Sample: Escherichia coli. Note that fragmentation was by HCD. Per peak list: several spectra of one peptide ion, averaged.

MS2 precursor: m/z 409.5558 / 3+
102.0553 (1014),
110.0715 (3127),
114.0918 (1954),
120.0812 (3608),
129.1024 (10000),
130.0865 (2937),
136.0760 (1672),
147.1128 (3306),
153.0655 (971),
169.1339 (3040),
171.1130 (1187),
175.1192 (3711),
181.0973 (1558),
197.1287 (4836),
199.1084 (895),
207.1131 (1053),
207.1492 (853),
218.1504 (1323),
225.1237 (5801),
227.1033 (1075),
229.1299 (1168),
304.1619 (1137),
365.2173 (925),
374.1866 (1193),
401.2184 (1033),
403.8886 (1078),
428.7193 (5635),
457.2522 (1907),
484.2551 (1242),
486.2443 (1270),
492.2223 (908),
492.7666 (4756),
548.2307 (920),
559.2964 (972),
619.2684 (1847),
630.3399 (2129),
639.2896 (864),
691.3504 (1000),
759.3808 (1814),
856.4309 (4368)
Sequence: VT(+42.01)KPEAGHFAK
Est. probability: 99%
Close rivals: none
Chemical formula: C56H87N15O16; Calculated mass: 1225.6455 Da; Share of listed intensity explained: 63%; From protein: Large ribosomal subunit protein uL3 (rplC, P60438); Residues whose order the peaks leave open: V1-T2, G7-H8
Peak assignments:
102.0553 (1014) imm(E),
110.0715 (3127) imm(H),
114.0918 (1954) ?,
120.0812 (3608) imm(F),
129.1024 (10000) y1-H2O,
130.0865 (2937) y1-NH3,
136.0760 (1672) ?,
147.1128 (3306) y1,
153.0655 (971) ?,
169.1339 (3040) ?,
171.1130 (1187) ?,
175.1192 (3711) ?,
181.0973 (1558) ?,
197.1287 (4836) ?,
199.1084 (895) int PE-CO,
207.1131 (1053) ?,
207.1492 (853) ?,
218.1504 (1323) y2,
225.1237 (5801) b2-H2O,
227.1033 (1075) int PE,
229.1299 (1168) ?,
304.1619 (1137) ?,
365.2173 (925) y3,
374.1866 (1193) ?,
401.2184 (1033) ?,
403.8886 (1078) ?,
428.7193 (5635) y8²⁺,
457.2522 (1907) ?,
484.2551 (1242) y9-NH3²⁺,
486.2443 (1270) ?,
492.2223 (908) int PEAGH,
492.7666 (4756) y9²⁺,
548.2307 (920) ?,
559.2964 (972) y5,
619.2684 (1847) ?,
630.3399 (2129) y6,
639.2896 (864) int PEAGHF,
691.3504 (1000) ?,
759.3808 (1814) y7,
856.4309 (4368) y8